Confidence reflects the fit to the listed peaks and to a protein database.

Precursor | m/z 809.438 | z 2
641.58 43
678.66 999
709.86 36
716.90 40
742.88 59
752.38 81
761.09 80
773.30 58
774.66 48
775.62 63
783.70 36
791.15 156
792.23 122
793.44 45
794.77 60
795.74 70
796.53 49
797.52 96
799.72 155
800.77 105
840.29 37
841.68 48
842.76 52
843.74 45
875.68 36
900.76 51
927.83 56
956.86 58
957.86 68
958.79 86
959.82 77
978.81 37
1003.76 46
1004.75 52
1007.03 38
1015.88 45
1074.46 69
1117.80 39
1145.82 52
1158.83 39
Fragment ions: no assignments
Shortlist: no reliable match
Neutral mass: 1616.861 Da

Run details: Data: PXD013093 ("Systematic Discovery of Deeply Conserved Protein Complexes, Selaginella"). The analysed material came from Selaginella moellendorffii. Conditions of this sample: run type: fraction series; material: green tissue; extract: native protein extract, size exclusion chromatography; fraction: SEC fraction 05. Enzyme: trypsin. Data acquired on Orbitrap Fusion Lumos. Fragment masses are of low resolution, good to about 0.5 m/z.